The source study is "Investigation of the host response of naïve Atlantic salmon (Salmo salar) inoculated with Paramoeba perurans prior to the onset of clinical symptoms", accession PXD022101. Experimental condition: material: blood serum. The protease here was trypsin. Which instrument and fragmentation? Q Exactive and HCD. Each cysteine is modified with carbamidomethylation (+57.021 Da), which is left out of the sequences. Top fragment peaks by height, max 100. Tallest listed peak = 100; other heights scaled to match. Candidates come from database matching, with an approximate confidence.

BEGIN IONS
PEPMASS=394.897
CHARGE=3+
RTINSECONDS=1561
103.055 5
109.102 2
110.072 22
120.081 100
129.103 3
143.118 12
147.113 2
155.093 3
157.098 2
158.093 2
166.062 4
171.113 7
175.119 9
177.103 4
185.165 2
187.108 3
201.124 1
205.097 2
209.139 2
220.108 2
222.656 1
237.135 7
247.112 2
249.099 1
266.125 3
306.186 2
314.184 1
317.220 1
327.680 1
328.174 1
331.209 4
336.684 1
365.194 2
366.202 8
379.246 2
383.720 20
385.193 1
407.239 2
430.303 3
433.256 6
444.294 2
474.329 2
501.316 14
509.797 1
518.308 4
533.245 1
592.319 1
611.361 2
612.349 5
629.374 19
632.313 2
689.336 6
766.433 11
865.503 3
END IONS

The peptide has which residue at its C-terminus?
R (arginine).

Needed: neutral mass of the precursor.
Evaluating 3 × (m/z − 1.00728) gives 1181.669 Da.

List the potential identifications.
FGIVHQGLGVR
Confidence: 0.99

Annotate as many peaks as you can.
y1 at 175.119; y3 at 331.209; y4 at 444.294; y5 at 501.316; y6 at 629.374; y7 at 766.433; y7++ at 383.720; y8 at 865.503; y8++ at 433.256; y10++ at 518.308; b2 at 205.097; y1-NH3 at 158.093; y3-NH3 at 314.184; y6-NH3 at 612.349; y10-NH3++ at 509.797; a2 at 177.103; internal-GV-CO at 129.103; internal-GI-CO at 143.118; internal-GV at 157.098; internal-GI at 171.113; internal-VH-CO at 209.139; internal-VH at 237.135; internal-HQ at 266.125; internal-VHQ at 365.194; internal-GIVH at 407.239; H immonium at 110.072; F immonium at 120.081

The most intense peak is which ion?
The ion observed at m/z 120.081 is F immonium. It represents the immonium ion of phenylalanine.